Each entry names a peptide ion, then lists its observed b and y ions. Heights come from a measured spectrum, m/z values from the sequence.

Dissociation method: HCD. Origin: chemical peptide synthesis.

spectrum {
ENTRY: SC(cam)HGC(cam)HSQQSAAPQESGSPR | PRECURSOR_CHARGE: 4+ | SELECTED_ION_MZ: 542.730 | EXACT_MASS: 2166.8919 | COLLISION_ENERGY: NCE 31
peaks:
Mz:175.119, y:15, annotation:y1
Mz:248.070, y:15, annotation:b2
Mz:252.132, y:23, annotation:y5^2
Mz:272.172, y:66, annotation:y2
Mz:359.204, y:44, annotation:y3
Mz:385.129, y:22, annotation:b3
Mz:390.479, y:23, annotation:b10^3
Mz:416.225, y:272, annotation:y4
Mz:429.209, y:318, annotation:y8^2
Mz:464.728, y:16, annotation:y9^2
Mz:477.669, y:32, annotation:b8^2
Mz:503.257, y:534, annotation:y5
Mz:541.698, y:130, annotation:b9^2
Mz:585.214, y:175, annotation:b10^2
Mz:620.733, y:420, annotation:b11^2
Mz:632.300, y:500, annotation:y6
Mz:656.251, y:999, annotation:b12^2
Mz:704.778, y:53, annotation:b13^2
Mz:760.358, y:109, annotation:y7
Mz:768.807, y:61, annotation:b14^2
Mz:833.328, y:23, annotation:b15^2
Mz:857.411, y:25, annotation:y8
Mz:1311.495, y:42, annotation:b12
}

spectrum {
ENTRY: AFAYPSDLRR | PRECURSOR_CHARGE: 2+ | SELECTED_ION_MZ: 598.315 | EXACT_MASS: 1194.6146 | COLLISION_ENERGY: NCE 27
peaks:
Mz:175.119, y:557, annotation:y1
Mz:219.113, y:601, annotation:b2
Mz:290.150, y:999, annotation:b3
Mz:372.212, y:383, annotation:y6^2
Mz:444.304, y:418, annotation:y3
Mz:453.213, y:122, annotation:b4
Mz:453.743, y:121, annotation:y7^2
Mz:489.262, y:131, annotation:y8^2
Mz:646.363, y:60, annotation:y5
Mz:743.416, y:466, annotation:y6
Mz:1021.510, y:65, annotation:b9
}

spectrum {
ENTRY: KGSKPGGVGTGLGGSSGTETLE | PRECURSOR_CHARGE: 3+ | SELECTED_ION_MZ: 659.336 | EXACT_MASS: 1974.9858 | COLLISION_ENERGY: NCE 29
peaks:
Mz:148.060, y:918, annotation:y1
Mz:186.124, y:16, annotation:b2
Mz:261.145, y:653, annotation:y2
Mz:273.156, y:45, annotation:b3
Mz:356.211, y:24, annotation:b8^2
Mz:362.192, y:112, annotation:y3
Mz:384.722, y:12, annotation:b9^2
Mz:401.251, y:211, annotation:b4
Mz:435.246, y:39, annotation:b10^2
Mz:463.756, y:63, annotation:b11^2
Mz:491.235, y:25, annotation:y4
Mz:520.298, y:189, annotation:b12^2
Mz:548.809, y:80, annotation:b13^2
Mz:577.320, y:135, annotation:b14^2
Mz:612.346, y:102, annotation:b7
Mz:620.836, y:232, annotation:b15^2
Mz:664.352, y:239, annotation:b16^2
Mz:692.863, y:344, annotation:b17^2
Mz:711.415, y:85, annotation:b8
Mz:743.386, y:496, annotation:b18^2
Mz:768.436, y:45, annotation:b9
Mz:807.908, y:837, annotation:b19^2
Mz:858.432, y:999, annotation:b20^2
Mz:869.484, y:44, annotation:b10
Mz:914.974, y:247, annotation:b21^2
Mz:926.505, y:58, annotation:b11
Mz:1039.589, y:96, annotation:b12
Mz:1096.611, y:32, annotation:b13
Mz:1153.632, y:33, annotation:b14
Mz:1240.664, y:16, annotation:b15
}

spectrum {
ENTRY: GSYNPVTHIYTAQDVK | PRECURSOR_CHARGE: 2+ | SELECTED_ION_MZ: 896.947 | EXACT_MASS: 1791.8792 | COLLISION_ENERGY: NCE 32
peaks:
Mz:145.061, y:22, annotation:b2
Mz:147.113, y:483, annotation:y1
Mz:246.181, y:842, annotation:y2
Mz:308.124, y:132, annotation:b3
Mz:361.208, y:241, annotation:y3
Mz:422.167, y:238, annotation:b4
Mz:489.267, y:156, annotation:y4
Mz:519.220, y:125, annotation:b5
Mz:537.783, y:102, annotation:y9^2
Mz:560.304, y:267, annotation:y5
Mz:588.306, y:199, annotation:y10^2
Mz:618.288, y:55, annotation:b6
Mz:637.841, y:49, annotation:y11^2
Mz:661.352, y:365, annotation:y6
Mz:686.367, y:999, annotation:y12^2
Mz:719.336, y:65, annotation:b7
Mz:743.388, y:239, annotation:y13^2
Mz:774.360, y:42, annotation:b14^2
Mz:824.415, y:828, annotation:y7
Mz:824.920, y:101, annotation:y14^2
Mz:856.395, y:283, annotation:b8
Mz:868.436, y:37, annotation:y15^2
Mz:937.499, y:530, annotation:y8
Mz:969.479, y:408, annotation:b9
Mz:1074.558, y:694, annotation:y9
Mz:1132.542, y:196, annotation:b10
Mz:1175.605, y:672, annotation:y10
Mz:1233.590, y:110, annotation:b11
Mz:1274.674, y:143, annotation:y11
Mz:1304.627, y:101, annotation:b12
Mz:1371.727, y:770, annotation:y12
Mz:1432.686, y:78, annotation:b13
Mz:1485.770, y:72, annotation:y13
Mz:1547.713, y:323, annotation:b14
Mz:1646.781, y:61, annotation:b15
}

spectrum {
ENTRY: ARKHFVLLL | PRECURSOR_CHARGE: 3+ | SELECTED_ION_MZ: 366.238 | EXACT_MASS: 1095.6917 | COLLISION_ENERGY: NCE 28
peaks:
Mz:132.102, y:573, annotation:y1
Mz:228.146, y:22, annotation:b2
Mz:245.186, y:41, annotation:y2
Mz:320.688, y:77, annotation:b5^2
Mz:370.222, y:250, annotation:b6^2
Mz:426.764, y:999, annotation:b7^2
Mz:483.306, y:231, annotation:b8^2
Mz:493.299, y:48, annotation:b4
Mz:640.368, y:61, annotation:b5
Mz:739.436, y:86, annotation:b6
Mz:852.520, y:98, annotation:b7
}

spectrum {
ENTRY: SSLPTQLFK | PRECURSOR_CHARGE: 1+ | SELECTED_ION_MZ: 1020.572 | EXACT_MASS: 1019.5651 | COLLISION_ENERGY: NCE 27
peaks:
Mz:147.113, y:13, annotation:y1
Mz:288.155, y:15, annotation:b3
Mz:294.181, y:22, annotation:y2
Mz:385.208, y:22, annotation:b4
Mz:407.265, y:114, annotation:y3
Mz:486.256, y:17, annotation:b5
Mz:535.324, y:82, annotation:y4
Mz:614.314, y:111, annotation:b6
Mz:636.372, y:24, annotation:y5
Mz:727.398, y:235, annotation:b7
Mz:733.424, y:999, annotation:y6
Mz:846.508, y:162, annotation:y7
Mz:874.467, y:106, annotation:b8
Mz:933.540, y:17, annotation:y8
}

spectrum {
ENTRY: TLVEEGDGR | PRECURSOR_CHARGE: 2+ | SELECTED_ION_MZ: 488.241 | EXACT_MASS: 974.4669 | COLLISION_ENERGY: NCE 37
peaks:
Mz:175.119, y:207, annotation:y1
Mz:215.139, y:753, annotation:b2
Mz:232.140, y:702, annotation:y2
Mz:314.207, y:47, annotation:b3
Mz:404.189, y:420, annotation:y4
Mz:533.231, y:423, annotation:y5
Mz:662.274, y:701, annotation:y6
Mz:744.341, y:117, annotation:b7
Mz:761.342, y:999, annotation:y7
}

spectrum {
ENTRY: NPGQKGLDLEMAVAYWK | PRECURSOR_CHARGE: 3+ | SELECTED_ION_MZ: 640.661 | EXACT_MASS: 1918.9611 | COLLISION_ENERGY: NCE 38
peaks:
Mz:147.113, y:401, annotation:y1
Mz:212.103, y:210, annotation:b2
Mz:333.192, y:999, annotation:y2
Mz:397.183, y:132, annotation:b4
Mz:462.251, y:49, annotation:b9^2
Mz:496.255, y:567, annotation:y3
Mz:526.772, y:122, annotation:b10^2
Mz:567.293, y:733, annotation:y4
Mz:582.299, y:57, annotation:b6
Mz:666.361, y:406, annotation:y5
Mz:695.383, y:49, annotation:b7
Mz:737.398, y:660, annotation:y6
Mz:794.395, y:56, annotation:b15^2
Mz:810.410, y:282, annotation:b8
Mz:868.439, y:431, annotation:y7
Mz:923.495, y:116, annotation:b9
Mz:997.481, y:118, annotation:y8
Mz:1052.537, y:167, annotation:b10
}

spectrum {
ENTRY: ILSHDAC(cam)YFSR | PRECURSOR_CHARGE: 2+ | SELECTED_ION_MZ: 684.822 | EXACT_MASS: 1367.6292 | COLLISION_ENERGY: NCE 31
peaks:
Mz:175.119, y:119, annotation:y1
Mz:227.175, y:145, annotation:b2
Mz:262.151, y:30, annotation:y2
Mz:451.266, y:39, annotation:b4
Mz:528.222, y:900, annotation:y8^2
Mz:566.293, y:38, annotation:b5
Mz:571.738, y:999, annotation:y9^2
Mz:628.280, y:379, annotation:y10^2
Mz:732.313, y:205, annotation:y5
Mz:803.350, y:484, annotation:y6
Mz:918.377, y:937, annotation:y7
Mz:1055.436, y:199, annotation:y8
Mz:1142.468, y:603, annotation:y9
}

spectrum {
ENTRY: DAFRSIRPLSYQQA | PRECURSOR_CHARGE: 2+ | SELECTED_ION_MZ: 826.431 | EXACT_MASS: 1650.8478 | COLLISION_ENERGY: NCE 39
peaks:
Mz:187.071, y:202, annotation:b2
Mz:218.114, y:210, annotation:y2
Mz:334.140, y:77, annotation:b3
Mz:346.172, y:60, annotation:y3
Mz:423.733, y:46, annotation:b7^2
Mz:490.241, y:248, annotation:b4
Mz:528.801, y:22, annotation:b9^2
Mz:572.317, y:115, annotation:b10^2
Mz:577.273, y:103, annotation:b5
Mz:653.849, y:56, annotation:b11^2
Mz:659.865, y:58, annotation:y11^2
Mz:690.357, y:98, annotation:b6
Mz:717.878, y:106, annotation:b12^2
Mz:733.399, y:328, annotation:y12^2
Mz:768.918, y:999, annotation:y13^2
Mz:781.907, y:94, annotation:b13^2
Mz:806.404, y:112, annotation:y7
Mz:846.458, y:63, annotation:b7
Mz:962.505, y:78, annotation:y8
Mz:1056.595, y:25, annotation:b9
Mz:1075.589, y:117, annotation:y9
Mz:1162.621, y:241, annotation:y10
Mz:1306.690, y:34, annotation:b11
}

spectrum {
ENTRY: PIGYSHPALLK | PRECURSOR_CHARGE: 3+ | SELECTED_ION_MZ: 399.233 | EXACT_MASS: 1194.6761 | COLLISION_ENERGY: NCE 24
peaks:
Mz:147.113, y:204, annotation:y1
Mz:211.144, y:159, annotation:b2
Mz:260.197, y:61, annotation:y2
Mz:268.166, y:22, annotation:b3
Mz:271.189, y:309, annotation:y5^2
Mz:328.164, y:131, annotation:b6^2
Mz:339.719, y:57, annotation:y6^2
Mz:373.281, y:39, annotation:y3
Mz:376.690, y:11, annotation:b7^2
Mz:383.235, y:121, annotation:y7^2
Mz:412.208, y:191, annotation:b8^2
Mz:431.229, y:18, annotation:b4
Mz:444.318, y:58, annotation:y4
Mz:464.766, y:70, annotation:y8^2
Mz:468.751, y:250, annotation:b9^2
Mz:493.277, y:999, annotation:y9^2
Mz:518.261, y:40, annotation:b5
Mz:525.293, y:26, annotation:b10^2
Mz:541.371, y:487, annotation:y5
Mz:549.819, y:397, annotation:y10^2
Mz:655.320, y:90, annotation:b6
Mz:678.430, y:60, annotation:y6
Mz:765.462, y:105, annotation:y7
Mz:823.410, y:14, annotation:b8
Mz:928.525, y:16, annotation:y8
Mz:936.494, y:24, annotation:b9
Mz:985.547, y:44, annotation:y9
}

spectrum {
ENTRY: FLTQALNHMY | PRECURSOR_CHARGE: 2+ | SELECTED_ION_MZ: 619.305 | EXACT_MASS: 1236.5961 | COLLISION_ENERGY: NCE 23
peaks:
Mz:182.081, y:97, annotation:y1
Mz:261.160, y:469, annotation:b2
Mz:313.122, y:49, annotation:y2
Mz:362.207, y:147, annotation:b3
Mz:438.705, y:18, annotation:y7^2
Mz:450.181, y:94, annotation:y3
Mz:463.248, y:134, annotation:b8^2
Mz:489.229, y:439, annotation:y8^2
Mz:490.266, y:63, annotation:b4
Mz:528.768, y:66, annotation:b9^2
Mz:545.771, y:47, annotation:y9^2
Mz:561.303, y:115, annotation:b5
Mz:564.224, y:200, annotation:y4
Mz:674.387, y:62, annotation:b6
Mz:677.308, y:256, annotation:y5
Mz:748.345, y:397, annotation:y6
Mz:788.430, y:19, annotation:b7
Mz:876.403, y:237, annotation:y7
Mz:925.489, y:77, annotation:b8
Mz:977.451, y:999, annotation:y8
Mz:1056.530, y:78, annotation:b9
Mz:1090.535, y:72, annotation:y9
}

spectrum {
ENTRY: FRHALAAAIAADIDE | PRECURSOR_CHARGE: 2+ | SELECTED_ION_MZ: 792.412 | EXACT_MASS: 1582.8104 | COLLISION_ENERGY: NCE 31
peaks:
Mz:148.060, y:78, annotation:y1
Mz:263.087, y:394, annotation:y2
Mz:304.177, y:52, annotation:b2
Mz:376.171, y:81, annotation:y3
Mz:384.219, y:295, annotation:b7^2
Mz:419.738, y:999, annotation:b8^2
Mz:441.236, y:24, annotation:b3
Mz:476.280, y:586, annotation:b9^2
Mz:511.798, y:588, annotation:b10^2
Mz:547.317, y:213, annotation:b11^2
Mz:562.235, y:29, annotation:y5
Mz:604.830, y:821, annotation:b12^2
Mz:625.357, y:139, annotation:b5
Mz:661.372, y:140, annotation:b13^2
Mz:696.394, y:155, annotation:b6
Mz:718.878, y:102, annotation:y14^2
Mz:718.886, y:102, annotation:b14^2
Mz:746.357, y:20, annotation:y7
Mz:767.431, y:217, annotation:b7
Mz:817.394, y:10, annotation:y8
Mz:838.468, y:592, annotation:b8
Mz:951.552, y:437, annotation:b9
Mz:1022.589, y:234, annotation:b10
Mz:1093.626, y:142, annotation:b11
Mz:1208.653, y:549, annotation:b12
Mz:1321.738, y:58, annotation:b13
Mz:1436.749, y:17, annotation:y14
Mz:1436.765, y:17, annotation:b14
}

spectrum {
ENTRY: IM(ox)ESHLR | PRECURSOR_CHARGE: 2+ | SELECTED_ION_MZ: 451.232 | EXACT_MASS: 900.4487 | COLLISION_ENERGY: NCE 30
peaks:
Mz:175.119, y:216, annotation:y1
Mz:261.127, y:97, annotation:b2
Mz:288.203, y:94, annotation:y2
Mz:321.172, y:14, annotation:y5^2
Mz:390.169, y:26, annotation:b3
Mz:394.690, y:471, annotation:y6^2
Mz:425.262, y:108, annotation:y3
Mz:512.294, y:317, annotation:y4
Mz:614.260, y:13, annotation:b5
Mz:641.337, y:999, annotation:y5
Mz:788.372, y:345, annotation:y6
}